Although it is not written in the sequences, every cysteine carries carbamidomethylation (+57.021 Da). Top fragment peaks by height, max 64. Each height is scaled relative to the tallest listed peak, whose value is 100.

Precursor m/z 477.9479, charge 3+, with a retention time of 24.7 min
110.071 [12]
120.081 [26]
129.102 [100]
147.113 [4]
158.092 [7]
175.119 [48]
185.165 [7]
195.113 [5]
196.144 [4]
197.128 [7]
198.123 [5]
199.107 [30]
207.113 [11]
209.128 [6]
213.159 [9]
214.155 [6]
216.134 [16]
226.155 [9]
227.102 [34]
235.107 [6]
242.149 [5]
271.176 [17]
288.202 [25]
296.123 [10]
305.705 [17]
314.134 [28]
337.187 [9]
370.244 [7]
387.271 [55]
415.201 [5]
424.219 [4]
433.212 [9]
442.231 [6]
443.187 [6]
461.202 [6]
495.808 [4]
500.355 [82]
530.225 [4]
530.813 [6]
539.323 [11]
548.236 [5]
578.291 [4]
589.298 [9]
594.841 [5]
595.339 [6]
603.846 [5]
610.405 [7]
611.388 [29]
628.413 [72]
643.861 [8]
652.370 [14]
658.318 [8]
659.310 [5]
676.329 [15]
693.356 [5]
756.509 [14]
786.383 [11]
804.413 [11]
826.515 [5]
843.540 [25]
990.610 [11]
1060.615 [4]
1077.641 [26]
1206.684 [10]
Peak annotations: 175.119 [y(1) +R], 288.202 [y(2) +L], 387.271 [y(3) +V], 500.355 [y(4) +I], 628.413 [y(5) +Q], 756.509 [y(6) +K], 843.540 [y(7) +S], 990.610 [y(8) +F], 495.808 [y(8) 2+], 1077.641 [y(9) +S], 539.323 [y(9) 2+], 1206.684 [y(10) +E], 603.846 [y(10) 2+], 652.370 [y(11) 2+ +P], 226.155 [b(2) +KP], 442.231 [b(4) +ES], 589.298 [b(5) +F], 676.329 [b(6) +S], 158.092 [y(1)-NH3], 271.176 [y(2)-NH3], 370.244 [y(3)-NH3], 611.388 [y(5)-NH3], 826.515 [y(7)-NH3], 1060.615 [y(9)-NH3], 530.813 [y(9)-NH3 2+], 594.841 [y(10)-H2O 2+], 643.861 [y(11)-NH3 2+], 209.128 [b(2)-NH3], 337.187 [b(3)-H2O], 424.219 [b(4)-H2O], 658.318 [b(6)-H2O], 185.165 [internal IV-CO], 198.123 [internal SK-H2O], 199.107 [internal PE-CO], 207.113 [internal SF-CO], 213.159 [internal IV], 214.155 [internal QI-CO], 216.134 [internal SK], 227.102 [internal PE], 235.107 [internal SF], 242.149 [internal QI], 296.123 [internal PES-H2O], 314.134 [internal PES], 461.202 [internal PESF], 548.236 [internal PESFS], 120.081 [F immonium], 595.339 [y(10)-H2O 2+ isotope]
Candidate: KPESFSKQIVLR
Assignment confidence: 0.99
Calculated mass: 1430.8245 Da | Error: -1.9 ppm | Matched intensity: 78% | Cleavages seen: 11 of 11 | Order taken from the database: none

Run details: Fragmentation technique: HCD. The peptides are synthetic standards.